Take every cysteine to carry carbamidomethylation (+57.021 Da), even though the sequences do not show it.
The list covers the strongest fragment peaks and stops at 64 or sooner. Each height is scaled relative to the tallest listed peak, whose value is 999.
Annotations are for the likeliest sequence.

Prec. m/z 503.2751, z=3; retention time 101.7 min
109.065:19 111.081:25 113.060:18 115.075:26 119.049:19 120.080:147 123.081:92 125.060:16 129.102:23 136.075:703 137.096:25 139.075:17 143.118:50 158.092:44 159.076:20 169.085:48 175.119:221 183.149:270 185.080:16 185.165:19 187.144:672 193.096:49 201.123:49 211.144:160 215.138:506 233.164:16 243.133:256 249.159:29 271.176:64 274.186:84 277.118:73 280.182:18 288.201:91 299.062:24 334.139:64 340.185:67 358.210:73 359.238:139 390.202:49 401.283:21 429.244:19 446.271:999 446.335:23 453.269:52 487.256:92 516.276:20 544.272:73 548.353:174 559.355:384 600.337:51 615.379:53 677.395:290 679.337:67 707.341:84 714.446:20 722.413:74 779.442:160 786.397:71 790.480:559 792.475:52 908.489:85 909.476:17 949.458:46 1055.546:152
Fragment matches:
| m/z | ion |
|---|---|
| 175.119 | y1 +R |
| 288.201 | y2 +L |
| 359.238 | y3 +A |
| 446.271 | y4 +S |
| 559.355 | y5 +I |
| 280.182 | y5++ |
| 722.413 | y6 +Y |
| 779.442 | y7 +G |
| 908.489 | y8 +E |
| 1055.546 | y9 +F |
| 243.133 | b2 +IE |
| 340.185 | b3 +P |
| 453.269 | b4 +I |
| 600.337 | b5 +F |
| 786.397 | b7 +EG |
| 949.458 | b8 +Y |
| 158.092 | y1-NH3 |
| 271.176 | y2-NH3 |
| 429.244 | y4-NH3 |
| 215.138 | a2 |
| 159.076 | SA internal |
| 183.149 | PI-CO internal |
| 201.123 | IS internal |
| 211.144 | PI internal |
| 277.118 | FE internal |
| 334.139 | FEG internal |
| 358.210 | PIF internal |
| 390.202 | IFE internal |
| 487.256 | EPIF internal |
| 544.272 | PIFEG internal |
| 707.341 | PIFEGY internal |
| 120.080 | F immonium |
| 136.075 | Y immonium |
Suggested sequence: IEPIFEGYISALR (confident, 99%)
Elemental formula: C71H110N16O20
Calculated monoisotopic mass: 1506.8082 Da
Precursor error: -3.2 ppm
Explained intensity: 67%
Bonds covered: 11 of 12
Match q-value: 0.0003
Taxon: Homo sapiens
Cleavage: one end was not made by the enzyme

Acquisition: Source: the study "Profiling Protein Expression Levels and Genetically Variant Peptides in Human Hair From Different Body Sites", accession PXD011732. Derived from Homo sapiens. Digestion was done with trypsin. Instrument and fragmentation method: Q Exactive, HCD.